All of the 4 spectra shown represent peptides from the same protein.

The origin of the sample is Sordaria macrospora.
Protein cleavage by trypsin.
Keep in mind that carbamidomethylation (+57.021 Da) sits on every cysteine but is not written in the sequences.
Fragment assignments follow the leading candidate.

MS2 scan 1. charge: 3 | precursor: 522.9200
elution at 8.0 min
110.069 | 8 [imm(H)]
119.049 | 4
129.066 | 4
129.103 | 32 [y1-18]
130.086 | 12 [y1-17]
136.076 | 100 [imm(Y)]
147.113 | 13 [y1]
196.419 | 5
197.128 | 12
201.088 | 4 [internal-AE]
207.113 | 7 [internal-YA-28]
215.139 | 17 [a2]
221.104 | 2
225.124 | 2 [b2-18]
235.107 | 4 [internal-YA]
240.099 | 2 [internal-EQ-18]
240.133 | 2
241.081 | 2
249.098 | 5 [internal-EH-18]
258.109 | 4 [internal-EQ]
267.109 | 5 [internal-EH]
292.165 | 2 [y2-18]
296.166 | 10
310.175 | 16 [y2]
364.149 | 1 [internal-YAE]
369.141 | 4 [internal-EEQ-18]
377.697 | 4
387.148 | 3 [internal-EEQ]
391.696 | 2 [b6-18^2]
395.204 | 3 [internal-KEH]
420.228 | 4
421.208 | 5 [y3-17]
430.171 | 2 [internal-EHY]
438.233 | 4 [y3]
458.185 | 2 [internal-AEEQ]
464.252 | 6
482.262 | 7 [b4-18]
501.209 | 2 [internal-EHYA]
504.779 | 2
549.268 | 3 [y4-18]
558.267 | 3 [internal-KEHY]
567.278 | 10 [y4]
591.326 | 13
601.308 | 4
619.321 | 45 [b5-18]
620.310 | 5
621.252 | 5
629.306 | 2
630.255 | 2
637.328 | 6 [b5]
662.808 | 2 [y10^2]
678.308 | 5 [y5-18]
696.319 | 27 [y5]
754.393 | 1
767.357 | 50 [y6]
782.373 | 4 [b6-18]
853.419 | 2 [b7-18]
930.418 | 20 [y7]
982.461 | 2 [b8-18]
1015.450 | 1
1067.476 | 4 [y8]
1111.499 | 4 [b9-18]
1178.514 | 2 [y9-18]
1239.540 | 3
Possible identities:
1) ELKEHYAEEQYK	very high

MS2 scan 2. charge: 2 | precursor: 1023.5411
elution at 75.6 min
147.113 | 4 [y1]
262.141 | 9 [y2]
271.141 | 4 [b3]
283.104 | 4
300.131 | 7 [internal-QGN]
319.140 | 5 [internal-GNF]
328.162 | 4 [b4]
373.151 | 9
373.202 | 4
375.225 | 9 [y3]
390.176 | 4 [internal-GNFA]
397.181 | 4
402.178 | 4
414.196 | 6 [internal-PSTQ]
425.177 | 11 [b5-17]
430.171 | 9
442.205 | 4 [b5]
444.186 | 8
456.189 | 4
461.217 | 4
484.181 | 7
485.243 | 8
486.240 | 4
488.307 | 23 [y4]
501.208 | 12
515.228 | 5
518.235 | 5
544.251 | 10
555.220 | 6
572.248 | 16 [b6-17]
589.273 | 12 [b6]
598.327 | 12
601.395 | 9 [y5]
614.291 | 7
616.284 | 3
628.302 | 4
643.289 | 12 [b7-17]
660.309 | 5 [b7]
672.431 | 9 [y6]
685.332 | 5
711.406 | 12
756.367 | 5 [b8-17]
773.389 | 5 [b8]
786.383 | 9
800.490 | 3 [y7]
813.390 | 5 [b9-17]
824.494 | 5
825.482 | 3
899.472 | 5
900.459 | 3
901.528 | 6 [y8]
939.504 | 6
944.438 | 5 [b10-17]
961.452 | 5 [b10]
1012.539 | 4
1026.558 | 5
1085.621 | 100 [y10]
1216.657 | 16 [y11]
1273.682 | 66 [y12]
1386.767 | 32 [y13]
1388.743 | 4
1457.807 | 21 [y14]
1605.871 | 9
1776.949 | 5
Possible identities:
1) AAQGNFALGMPSTQAILLDK	very high

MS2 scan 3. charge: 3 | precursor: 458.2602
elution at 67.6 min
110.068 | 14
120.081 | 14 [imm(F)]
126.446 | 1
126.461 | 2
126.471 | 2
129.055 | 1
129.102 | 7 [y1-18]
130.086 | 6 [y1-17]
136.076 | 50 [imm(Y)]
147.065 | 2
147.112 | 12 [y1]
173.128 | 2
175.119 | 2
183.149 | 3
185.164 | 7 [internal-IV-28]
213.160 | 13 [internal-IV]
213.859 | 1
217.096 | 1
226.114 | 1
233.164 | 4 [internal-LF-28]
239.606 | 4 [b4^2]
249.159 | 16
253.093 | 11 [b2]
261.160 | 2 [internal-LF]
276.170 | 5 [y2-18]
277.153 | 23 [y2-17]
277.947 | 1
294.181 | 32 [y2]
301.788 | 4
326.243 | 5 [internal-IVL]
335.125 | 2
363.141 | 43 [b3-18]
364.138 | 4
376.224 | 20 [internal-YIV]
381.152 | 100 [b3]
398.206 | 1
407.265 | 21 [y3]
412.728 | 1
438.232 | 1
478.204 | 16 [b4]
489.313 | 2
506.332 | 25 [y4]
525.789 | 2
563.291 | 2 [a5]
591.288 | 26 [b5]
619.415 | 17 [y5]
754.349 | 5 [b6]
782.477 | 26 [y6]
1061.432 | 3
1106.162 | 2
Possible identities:
1) HDQPLYIVLFK	very high

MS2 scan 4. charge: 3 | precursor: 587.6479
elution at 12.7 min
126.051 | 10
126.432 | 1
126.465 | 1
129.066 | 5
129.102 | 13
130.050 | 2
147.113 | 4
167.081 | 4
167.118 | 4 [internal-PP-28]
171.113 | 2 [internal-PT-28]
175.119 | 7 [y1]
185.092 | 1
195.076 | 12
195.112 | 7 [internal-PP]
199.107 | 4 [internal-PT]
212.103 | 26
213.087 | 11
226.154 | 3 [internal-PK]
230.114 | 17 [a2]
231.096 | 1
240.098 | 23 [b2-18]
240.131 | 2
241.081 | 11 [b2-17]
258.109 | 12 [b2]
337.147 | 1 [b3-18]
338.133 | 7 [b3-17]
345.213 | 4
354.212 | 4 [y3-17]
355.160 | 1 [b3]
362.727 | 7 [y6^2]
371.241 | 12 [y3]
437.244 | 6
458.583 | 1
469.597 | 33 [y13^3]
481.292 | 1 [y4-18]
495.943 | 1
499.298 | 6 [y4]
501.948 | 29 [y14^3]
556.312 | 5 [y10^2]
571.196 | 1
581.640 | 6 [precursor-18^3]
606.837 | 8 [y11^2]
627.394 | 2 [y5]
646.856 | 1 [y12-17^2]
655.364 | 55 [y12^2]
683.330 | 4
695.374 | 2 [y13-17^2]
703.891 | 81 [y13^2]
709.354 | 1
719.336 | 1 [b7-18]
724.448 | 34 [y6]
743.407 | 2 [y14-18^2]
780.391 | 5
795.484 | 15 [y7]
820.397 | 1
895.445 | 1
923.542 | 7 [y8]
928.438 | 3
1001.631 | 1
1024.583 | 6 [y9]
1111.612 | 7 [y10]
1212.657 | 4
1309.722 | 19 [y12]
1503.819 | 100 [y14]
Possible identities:
1) QEPPPTSTQAPKQPVR	very high

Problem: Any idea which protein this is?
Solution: PSP1 C-terminal domain-containing protein (SMACR_02460, A0A8S8ZNC2).

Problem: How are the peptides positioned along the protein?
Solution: AAQGNFALGMPSTQAILLDK (15-34), QEPPPTSTQAPKQPVR (58-73), HDQPLYIVLFK (518-528), ELKEHYAEEQYK (576-587).

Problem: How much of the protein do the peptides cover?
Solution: 59 of its 896 residues (7%).